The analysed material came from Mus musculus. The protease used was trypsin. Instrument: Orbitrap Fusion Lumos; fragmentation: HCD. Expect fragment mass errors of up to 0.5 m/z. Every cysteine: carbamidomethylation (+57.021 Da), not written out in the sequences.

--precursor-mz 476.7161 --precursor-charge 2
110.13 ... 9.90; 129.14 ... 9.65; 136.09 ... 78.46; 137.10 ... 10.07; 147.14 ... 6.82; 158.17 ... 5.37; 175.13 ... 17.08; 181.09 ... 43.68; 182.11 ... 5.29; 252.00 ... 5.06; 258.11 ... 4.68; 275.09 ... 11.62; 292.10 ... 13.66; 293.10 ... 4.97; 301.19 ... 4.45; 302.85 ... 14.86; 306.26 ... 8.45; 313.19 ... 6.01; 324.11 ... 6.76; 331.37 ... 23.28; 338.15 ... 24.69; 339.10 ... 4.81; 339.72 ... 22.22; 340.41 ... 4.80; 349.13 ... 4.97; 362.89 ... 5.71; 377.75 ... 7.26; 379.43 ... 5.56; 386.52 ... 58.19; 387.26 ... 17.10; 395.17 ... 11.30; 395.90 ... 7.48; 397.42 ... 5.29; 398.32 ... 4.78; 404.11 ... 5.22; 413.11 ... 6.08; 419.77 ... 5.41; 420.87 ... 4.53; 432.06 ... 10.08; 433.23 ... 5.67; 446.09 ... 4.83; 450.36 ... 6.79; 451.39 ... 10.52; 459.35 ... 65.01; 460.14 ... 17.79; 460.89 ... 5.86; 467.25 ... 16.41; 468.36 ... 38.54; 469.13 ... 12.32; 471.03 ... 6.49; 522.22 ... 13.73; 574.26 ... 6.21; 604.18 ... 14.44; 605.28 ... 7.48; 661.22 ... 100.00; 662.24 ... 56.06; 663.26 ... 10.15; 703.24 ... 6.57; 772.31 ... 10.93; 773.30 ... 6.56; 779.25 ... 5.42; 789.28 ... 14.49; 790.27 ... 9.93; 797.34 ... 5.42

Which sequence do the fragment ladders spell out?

The precursor has m/z 476.7161 and charge 2+, which gives a neutral mass of 951.418 Da.

Reading from the C-terminal end, the y series starts at water plus a proton (19.018):
y1 175.13: +156.11 = R
y2 338.15: +163.02 = Y
y3 467.25: +129.10 = E
y4 604.18: +136.93 = H
y5 661.22: +57.04 = G
y6 789.28: +128.06 = K/Q
Between the last y ion and the whole peptide (MH+): 163.14 = Y

Starting from a proton (1.007), the b series reads from the N-terminus:
b2 292.10: +291.09 = perhaps C(+57.02) + M, or K/Q + Y (order unknown)
b3 349.13: +57.03 = G

The spectrum is assigned to YQGHEYR, calculated mass 951.420 Da. The masses do not tell K from Q, so that choice is not read from the ladders.

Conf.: 99%
Ions assigned: H immonium 110.13; y1 175.13; b2-NH3 275.09; b2 292.10; y4++ 302.85; y5++ 331.37; y2 338.15; b3 349.13; y6++ 395.17; y3 467.25; y4 604.18; y4 isotope 605.28; y5 661.22; y5 isotope 662.24; y6-NH3 772.31; y6-NH3 isotope 773.30; y6 789.28